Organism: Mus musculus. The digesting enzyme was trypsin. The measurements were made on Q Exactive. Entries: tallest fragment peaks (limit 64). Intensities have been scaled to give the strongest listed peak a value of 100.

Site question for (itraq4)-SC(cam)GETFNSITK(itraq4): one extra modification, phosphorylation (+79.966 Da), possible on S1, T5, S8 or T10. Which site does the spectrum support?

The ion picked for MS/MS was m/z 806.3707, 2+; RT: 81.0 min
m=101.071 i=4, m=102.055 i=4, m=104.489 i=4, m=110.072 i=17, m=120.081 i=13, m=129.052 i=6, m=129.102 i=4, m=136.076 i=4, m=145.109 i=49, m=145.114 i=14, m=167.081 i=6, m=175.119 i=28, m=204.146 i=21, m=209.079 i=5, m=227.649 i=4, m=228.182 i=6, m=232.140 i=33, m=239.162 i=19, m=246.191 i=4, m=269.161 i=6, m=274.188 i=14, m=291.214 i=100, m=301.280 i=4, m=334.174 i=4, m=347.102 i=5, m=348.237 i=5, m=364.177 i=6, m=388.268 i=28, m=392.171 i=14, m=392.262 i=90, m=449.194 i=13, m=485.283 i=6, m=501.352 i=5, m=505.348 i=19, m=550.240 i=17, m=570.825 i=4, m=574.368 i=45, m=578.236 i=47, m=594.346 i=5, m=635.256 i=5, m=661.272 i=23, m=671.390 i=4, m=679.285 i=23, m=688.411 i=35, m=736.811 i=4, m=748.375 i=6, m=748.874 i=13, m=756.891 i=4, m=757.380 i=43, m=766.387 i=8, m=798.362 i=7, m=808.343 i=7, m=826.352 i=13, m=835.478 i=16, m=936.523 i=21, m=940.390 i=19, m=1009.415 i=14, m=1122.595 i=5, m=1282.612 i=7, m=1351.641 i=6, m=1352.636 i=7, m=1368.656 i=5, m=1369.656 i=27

The assignment to S8 agrees with y(2) at 392.262 and y(3) at 505.348, while the assignment to T10 does not. The ions b(5) at 679.285, b(6) at 826.352 and b(7) at 940.390 fit S8 and not T5. The evidence from b(1) at 232.140, b(4) at 578.236 and b(5) at 679.285 fits S8 and not S1. Assigned site S8: (itraq4)-SC(cam)GETFNS(ph)ITK(itraq4).

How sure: very strong
Peak labels:
ion	m/z
y(1)	291.214
y(2)	392.262
y(3)	505.348
b(1)	232.140
b(2)	392.171
b(3)	449.194
b(4)	578.236
b(5)	679.285
b(6)	826.352
b(7)	940.390
y(1)-NH3	274.188
y(4)-H3PO4	574.368
y(5)-H3PO4	688.411
y(6)-H3PO4	835.478
y(7)-H3PO4	936.523
y(9)-H3PO4	1122.595
y(10)-H3PO4	1282.612
b(5)-H2O	661.272
b(6)-H2O	808.343
b(8)-H3PO4	1009.415
a(1)	204.146
a(2)	364.177
a(4)	550.240
a(6)	798.362
p-H3PO4++	757.380
int C(cam)GE	347.102
Imm-E	102.055
Imm-F	120.081
tag ion	145.109